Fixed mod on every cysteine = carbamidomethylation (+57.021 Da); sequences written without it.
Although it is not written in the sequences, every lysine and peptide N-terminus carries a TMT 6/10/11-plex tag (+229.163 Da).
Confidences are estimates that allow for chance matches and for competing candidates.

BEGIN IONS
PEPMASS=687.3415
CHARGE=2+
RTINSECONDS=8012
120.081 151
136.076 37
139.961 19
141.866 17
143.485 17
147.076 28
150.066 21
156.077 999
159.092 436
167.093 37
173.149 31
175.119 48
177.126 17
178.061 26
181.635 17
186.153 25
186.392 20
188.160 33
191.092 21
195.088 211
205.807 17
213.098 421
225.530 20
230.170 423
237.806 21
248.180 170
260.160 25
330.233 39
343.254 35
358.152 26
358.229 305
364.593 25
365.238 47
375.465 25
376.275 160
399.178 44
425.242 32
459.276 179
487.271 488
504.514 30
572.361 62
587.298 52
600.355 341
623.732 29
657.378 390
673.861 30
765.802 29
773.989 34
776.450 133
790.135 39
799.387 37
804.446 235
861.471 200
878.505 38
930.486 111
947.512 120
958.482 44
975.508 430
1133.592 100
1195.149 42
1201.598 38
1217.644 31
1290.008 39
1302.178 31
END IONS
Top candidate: QEIGFGNWGH (confidence 99%)
Modified residues: only the fixed ones | Monoisotopic mass: 1372.6727 Da | Mass error: -3.1 ppm | Matched intensity: 77% | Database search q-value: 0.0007 | Observed mass: 1372.668 Da | Residues the ladder does not order: none
Peak labels: F immonium = 120.081; y1 = 156.077; W immonium = 159.092; y2-H2O = 195.088; y2 = 213.098; cleaved tag = 230.170; a1 = 330.233; int GNW = 358.152; b1 = 358.229; y3 = 399.178; a2 = 459.276; b2 = 487.271; a3 = 572.361; b3 = 600.355; b4 = 657.378; a5 = 776.450; b5 = 804.446; b6 = 861.471; a7 = 947.512; b7-NH3 = 958.482; b7 = 975.508

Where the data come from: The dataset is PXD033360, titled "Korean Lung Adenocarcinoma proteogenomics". The sample is from Homo sapiens. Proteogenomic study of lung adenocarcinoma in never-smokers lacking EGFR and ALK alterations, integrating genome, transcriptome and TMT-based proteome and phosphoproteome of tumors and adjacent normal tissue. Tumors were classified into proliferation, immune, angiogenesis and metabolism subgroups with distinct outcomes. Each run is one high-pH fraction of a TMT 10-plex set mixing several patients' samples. Sample details: material: lung tissue; clinical group: never-smoker lung adenocarcinoma without EGFR or ALK alteration; extract: tryptic peptides, high-pH reversed-phase fraction, global proteome; fraction: 12. Proteolysis: trypsin. Spectra were acquired by HCD fragmentation; the instrument was Q Exactive.